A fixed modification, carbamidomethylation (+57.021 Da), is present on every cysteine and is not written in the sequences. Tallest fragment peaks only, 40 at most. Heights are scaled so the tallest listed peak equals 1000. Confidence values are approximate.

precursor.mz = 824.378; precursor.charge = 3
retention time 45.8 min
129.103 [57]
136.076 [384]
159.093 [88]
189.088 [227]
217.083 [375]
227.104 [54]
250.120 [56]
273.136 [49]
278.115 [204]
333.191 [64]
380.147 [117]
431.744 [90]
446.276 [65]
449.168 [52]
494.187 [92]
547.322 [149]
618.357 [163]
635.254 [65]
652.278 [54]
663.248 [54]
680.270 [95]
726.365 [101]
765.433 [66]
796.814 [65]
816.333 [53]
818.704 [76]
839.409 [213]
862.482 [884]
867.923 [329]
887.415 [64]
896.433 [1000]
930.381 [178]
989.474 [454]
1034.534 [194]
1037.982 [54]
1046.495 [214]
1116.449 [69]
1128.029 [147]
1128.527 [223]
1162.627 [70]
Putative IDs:
- SEYNWGGPESSDKGDPFATLSAR - 99%
Chemical formula: C107H155N29O39
Theoretical neutral mass: 2470.1037 Da
Explained intensity: 92%
Fragment annotation:
333.191 → y3 +SAR
446.276 → y4 +L
547.322 → y5 +T
618.357 → y6 +A
765.433 → y7 +F
862.482 → y8 +P
431.744 → y8 2+
1034.534 → y10 +GD
1162.627 → y11 +K
726.365 → y14 2+ +SSD
839.409 → y16 2+ +PE
867.923 → y17 2+ +G
896.433 → y18 2+ +G
989.474 → y19 2+ +W
1046.495 → y20 2+ +N
1128.029 → y21 2+ +Y
217.083 → b2 +SE
380.147 → b3 +Y
494.187 → b4 +N
680.270 → b5 +W
1037.982 → y20-NH3 2+
663.248 → b5-NH3
796.814 → b15-NH3 2+
189.088 → a2
652.278 → a5
818.704 → precursor-NH3 3+
227.104 → int. PE
250.120 → int. YN-CO
278.115 → int. YN
136.076 → imm(Y)
159.093 → imm(W)
1128.527 → y21 2+ 13C

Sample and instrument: The analysed material came from Homo sapiens. Fragmentation by HCD.